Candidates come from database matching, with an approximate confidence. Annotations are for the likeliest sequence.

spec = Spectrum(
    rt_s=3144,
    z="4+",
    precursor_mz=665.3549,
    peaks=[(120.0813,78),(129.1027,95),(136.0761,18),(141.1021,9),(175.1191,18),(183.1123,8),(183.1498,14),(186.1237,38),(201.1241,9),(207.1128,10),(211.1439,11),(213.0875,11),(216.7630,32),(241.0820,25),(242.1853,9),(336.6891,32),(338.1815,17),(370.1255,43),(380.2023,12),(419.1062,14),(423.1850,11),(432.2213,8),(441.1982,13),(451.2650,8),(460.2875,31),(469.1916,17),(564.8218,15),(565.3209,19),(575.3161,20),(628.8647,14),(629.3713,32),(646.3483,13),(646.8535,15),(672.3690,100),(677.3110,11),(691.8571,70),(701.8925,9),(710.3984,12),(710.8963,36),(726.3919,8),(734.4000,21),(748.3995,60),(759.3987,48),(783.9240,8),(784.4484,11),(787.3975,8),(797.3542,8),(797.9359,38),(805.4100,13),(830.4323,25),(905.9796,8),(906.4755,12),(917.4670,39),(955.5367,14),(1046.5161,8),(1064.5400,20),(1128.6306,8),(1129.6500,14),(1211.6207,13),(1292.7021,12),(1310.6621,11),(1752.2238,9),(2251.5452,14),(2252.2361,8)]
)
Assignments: 175.1191 [y1 +R], 460.2875 [y4 +ATI], 575.3161 [y5 +D], 672.3690 [y6 +P], 336.6891 [y6++], 759.3987 [y7 +S], 380.2023 [y7++], 830.4323 [y8 +A], 917.4670 [y9 +S], 1064.5400 [y10 +F], 955.5367 [b8], 691.8571 [b12++], 748.3995 [b13++ +L], 797.9359 [b14++ +V], 186.1237 [y3-H2O++], 1046.5161 [y10-H2O], 211.1439 [b2-NH3], 905.9796 [b16-H2O++], 906.4755 [b16-NH3++], 183.1123 [int(VT-H2O)], 201.1241 [int(VT)], 213.0875 [int(PD)], 120.0813 [immonium F]
Rank 1: KVTSVVFH[Carbamidomethyl]PSQDLVFSASPDATIR
Est. probability: 55%
Lower-ranked matches: K[Carbamidomethyl]VTSVVFHPSQDLVFSASPDATIR (confidence 10%); something unlisted (confidence 35%)
Same sequence; the site is what is uncertain.
Measured neutral mass: 2657.390 Da

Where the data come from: Sample source (organism): Homo sapiens. Peptides were generated by digestion with trypsin. MS instrument: Q Exactive | fragmentation: HCD.